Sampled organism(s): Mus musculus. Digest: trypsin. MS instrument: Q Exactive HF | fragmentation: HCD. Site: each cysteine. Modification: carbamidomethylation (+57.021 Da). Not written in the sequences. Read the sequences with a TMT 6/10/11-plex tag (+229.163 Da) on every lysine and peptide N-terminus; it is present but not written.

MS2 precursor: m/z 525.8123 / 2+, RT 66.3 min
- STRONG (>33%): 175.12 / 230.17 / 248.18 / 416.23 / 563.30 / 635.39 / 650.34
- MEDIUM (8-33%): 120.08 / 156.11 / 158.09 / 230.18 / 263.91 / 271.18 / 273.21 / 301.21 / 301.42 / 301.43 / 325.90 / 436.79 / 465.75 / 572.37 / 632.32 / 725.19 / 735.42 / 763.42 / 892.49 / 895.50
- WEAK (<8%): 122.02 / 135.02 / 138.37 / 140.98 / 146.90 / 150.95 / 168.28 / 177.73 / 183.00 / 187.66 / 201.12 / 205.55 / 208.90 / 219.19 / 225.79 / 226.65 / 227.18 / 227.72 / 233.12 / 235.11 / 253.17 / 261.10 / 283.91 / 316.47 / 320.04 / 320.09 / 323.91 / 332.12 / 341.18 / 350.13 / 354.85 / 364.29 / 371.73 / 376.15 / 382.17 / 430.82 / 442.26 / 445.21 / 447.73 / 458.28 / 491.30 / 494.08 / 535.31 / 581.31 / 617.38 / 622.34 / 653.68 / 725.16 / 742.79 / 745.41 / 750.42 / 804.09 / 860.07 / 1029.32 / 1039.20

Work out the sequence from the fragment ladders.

For the precursor at m/z 525.8123 in charge state 2+, the neutral mass is 1049.610 Da.

The y ladder begins at 19.018 (water plus a proton) and is read from the C-terminus:
y1 175.12: +156.10 = R
y 635.39: +460.27 = a gap that this step does not resolve
y 750.42: +115.03 = D
Intact peptide (MH+) less the final y ion: 300.20 = A with the terminal +229.16

b ladder as read from the N-terminus, with a proton (1.007) as the base:
b1 301.21: +300.20 = A with the terminal +229.16
b2 416.23: +115.02 = D
b3 563.30: +147.07 = F
b4 650.34: +87.04 = S
b5 763.42: +113.08 = L/I
Mass difference, last b ion to MH+ minus H2O: 269.19 = possibly L/I + R (order not shown)

Joining the ladders at b 763.42 and y 175.12: 113.08 = L/I

The assignment is ADFSLLR, and calculation gives its mass as 1049.607 Da. Telling L from I takes more than these masses.

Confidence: very strong
Fragment assignments:
120.08,F immonium
158.09,y1-NH3
175.12,y1
201.12,internal-SL
227.18,internal-LL
230.17,intact tag
235.11,internal-FS
271.18,y2-NH3
273.21,a1
301.21,b1
332.12,internal-DFS-H2O
350.13,internal-DFS
416.23,b2
535.31,a3
563.30,b3
617.38,y5-H2O
622.34,a4
632.32,b4-H2O
635.39,y5
650.34,b4
735.42,a5
745.41,b5-H2O
750.42,y6
763.42,b5